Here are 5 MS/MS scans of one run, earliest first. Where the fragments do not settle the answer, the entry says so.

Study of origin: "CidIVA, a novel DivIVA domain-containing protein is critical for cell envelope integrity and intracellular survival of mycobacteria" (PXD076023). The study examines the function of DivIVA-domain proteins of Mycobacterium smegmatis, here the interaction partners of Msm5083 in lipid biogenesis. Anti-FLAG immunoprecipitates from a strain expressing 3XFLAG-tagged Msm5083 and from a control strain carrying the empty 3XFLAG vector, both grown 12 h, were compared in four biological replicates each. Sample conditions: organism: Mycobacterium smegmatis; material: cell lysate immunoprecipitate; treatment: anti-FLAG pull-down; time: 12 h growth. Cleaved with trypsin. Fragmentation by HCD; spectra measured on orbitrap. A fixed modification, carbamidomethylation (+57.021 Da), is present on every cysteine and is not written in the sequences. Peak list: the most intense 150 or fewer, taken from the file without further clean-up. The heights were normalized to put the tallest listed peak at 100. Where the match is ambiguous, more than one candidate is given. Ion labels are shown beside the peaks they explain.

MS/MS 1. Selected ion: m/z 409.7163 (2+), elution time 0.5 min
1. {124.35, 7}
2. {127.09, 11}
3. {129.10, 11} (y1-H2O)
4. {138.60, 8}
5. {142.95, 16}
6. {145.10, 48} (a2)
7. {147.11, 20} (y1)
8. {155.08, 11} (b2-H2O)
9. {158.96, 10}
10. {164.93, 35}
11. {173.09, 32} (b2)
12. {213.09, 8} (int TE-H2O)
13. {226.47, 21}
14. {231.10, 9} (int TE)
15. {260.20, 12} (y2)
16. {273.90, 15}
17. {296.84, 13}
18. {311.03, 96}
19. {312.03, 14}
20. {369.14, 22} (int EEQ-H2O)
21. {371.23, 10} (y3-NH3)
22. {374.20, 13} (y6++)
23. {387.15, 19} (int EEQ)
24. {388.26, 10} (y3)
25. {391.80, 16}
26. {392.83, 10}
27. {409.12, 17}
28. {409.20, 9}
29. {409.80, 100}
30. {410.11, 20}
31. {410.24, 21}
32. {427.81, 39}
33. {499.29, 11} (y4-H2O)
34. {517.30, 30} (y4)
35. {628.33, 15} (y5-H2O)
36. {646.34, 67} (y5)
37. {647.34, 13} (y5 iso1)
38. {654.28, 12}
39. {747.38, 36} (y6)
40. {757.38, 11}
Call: ATEEQLK [0.95]

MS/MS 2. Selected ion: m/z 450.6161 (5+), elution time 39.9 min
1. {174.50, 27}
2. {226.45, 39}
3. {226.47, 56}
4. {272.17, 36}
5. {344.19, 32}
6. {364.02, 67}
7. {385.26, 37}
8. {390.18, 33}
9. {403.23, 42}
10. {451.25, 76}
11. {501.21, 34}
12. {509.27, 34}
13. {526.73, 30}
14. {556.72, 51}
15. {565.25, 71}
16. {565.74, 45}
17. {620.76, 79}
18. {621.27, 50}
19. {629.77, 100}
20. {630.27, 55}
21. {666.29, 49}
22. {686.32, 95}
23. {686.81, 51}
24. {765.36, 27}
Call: not identified

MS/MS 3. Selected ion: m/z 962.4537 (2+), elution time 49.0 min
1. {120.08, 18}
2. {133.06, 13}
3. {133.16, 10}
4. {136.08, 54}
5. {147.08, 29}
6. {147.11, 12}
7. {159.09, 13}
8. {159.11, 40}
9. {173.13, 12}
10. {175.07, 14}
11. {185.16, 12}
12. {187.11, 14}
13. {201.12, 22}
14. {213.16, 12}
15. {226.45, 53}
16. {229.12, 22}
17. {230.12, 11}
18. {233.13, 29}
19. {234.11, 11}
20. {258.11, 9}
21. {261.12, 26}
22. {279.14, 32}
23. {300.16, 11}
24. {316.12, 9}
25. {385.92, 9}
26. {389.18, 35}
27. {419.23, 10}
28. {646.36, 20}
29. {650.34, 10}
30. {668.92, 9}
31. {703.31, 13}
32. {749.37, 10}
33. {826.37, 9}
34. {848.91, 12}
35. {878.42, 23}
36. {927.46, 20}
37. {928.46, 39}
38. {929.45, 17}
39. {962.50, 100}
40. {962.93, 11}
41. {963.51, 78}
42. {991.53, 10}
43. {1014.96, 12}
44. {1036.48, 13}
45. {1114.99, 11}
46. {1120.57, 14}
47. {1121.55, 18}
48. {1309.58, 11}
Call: unidentified

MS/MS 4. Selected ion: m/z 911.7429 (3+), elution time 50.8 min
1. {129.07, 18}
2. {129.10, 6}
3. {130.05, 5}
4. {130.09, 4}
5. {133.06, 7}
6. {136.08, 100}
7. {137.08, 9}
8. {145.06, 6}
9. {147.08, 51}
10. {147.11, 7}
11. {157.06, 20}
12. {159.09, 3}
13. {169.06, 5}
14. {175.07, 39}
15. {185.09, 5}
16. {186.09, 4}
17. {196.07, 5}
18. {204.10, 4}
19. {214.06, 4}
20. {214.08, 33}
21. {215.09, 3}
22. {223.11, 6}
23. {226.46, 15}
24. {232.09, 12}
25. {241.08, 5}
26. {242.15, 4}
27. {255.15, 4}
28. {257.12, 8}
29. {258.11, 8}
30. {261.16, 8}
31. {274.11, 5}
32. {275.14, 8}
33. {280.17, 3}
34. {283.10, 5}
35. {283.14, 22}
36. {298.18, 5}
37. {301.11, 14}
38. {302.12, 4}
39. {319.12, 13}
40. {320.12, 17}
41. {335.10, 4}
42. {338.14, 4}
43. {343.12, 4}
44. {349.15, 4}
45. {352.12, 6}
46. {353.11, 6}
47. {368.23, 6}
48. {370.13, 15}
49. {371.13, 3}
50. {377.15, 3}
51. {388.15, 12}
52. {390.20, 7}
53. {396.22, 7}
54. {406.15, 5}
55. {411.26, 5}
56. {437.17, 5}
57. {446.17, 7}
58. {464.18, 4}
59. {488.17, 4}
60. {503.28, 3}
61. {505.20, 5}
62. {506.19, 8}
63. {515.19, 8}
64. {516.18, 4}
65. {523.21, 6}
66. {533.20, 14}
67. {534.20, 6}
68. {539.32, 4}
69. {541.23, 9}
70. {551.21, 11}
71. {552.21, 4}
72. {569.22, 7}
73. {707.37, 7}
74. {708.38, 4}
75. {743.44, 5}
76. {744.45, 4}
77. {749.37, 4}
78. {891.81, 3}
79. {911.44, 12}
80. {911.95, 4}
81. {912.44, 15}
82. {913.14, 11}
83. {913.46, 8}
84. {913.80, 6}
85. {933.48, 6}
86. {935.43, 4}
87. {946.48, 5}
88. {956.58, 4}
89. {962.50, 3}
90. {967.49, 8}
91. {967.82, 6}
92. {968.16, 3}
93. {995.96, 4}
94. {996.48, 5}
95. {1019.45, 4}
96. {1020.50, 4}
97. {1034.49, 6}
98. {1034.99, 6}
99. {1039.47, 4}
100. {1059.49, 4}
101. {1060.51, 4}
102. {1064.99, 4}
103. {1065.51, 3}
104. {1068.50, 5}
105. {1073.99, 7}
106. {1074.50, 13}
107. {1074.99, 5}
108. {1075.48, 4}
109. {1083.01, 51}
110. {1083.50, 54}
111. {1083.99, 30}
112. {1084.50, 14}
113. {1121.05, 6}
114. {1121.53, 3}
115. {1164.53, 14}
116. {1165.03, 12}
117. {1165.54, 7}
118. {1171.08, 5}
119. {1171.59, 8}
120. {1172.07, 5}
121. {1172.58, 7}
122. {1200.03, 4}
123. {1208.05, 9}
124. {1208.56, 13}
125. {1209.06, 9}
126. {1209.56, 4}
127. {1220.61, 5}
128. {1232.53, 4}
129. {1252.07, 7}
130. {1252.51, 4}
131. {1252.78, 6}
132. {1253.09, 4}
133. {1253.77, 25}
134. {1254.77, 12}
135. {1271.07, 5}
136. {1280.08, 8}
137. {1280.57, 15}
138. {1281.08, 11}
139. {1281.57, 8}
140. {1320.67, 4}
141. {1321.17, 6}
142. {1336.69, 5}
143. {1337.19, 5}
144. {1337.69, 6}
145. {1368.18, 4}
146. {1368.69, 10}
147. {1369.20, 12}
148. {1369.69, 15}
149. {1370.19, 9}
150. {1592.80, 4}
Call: no peptide assigned

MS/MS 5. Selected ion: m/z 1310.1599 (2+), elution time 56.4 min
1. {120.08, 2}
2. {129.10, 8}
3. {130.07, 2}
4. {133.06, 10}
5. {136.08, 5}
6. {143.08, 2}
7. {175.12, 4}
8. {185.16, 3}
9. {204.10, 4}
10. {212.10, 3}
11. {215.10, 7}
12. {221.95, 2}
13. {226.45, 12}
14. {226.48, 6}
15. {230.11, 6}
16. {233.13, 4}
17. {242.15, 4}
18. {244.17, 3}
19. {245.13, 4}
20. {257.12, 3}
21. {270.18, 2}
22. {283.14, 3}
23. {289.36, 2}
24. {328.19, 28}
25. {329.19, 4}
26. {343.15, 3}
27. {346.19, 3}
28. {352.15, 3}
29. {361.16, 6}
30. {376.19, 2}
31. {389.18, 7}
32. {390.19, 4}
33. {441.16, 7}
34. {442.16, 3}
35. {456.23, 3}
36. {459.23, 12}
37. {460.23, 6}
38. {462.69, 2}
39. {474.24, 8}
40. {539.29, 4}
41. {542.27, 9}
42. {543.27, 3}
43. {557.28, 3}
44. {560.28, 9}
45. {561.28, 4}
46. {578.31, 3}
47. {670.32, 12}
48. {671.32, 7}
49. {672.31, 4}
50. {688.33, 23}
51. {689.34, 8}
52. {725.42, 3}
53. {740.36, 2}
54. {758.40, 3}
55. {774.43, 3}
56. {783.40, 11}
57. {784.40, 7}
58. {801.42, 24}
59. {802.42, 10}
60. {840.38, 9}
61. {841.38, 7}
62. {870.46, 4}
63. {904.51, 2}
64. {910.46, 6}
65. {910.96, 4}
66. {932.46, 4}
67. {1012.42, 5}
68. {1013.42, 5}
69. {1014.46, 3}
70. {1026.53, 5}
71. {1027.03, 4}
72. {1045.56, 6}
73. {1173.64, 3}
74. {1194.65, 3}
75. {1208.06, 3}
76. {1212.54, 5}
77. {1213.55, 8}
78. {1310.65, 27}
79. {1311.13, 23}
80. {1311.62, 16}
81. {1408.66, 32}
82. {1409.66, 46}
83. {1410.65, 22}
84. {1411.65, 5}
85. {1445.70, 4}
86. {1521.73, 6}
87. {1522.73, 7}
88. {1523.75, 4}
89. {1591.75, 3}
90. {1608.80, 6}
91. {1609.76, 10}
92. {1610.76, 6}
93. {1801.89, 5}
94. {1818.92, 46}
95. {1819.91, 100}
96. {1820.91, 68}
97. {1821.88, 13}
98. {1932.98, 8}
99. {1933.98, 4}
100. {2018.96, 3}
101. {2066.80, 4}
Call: no peptide assigned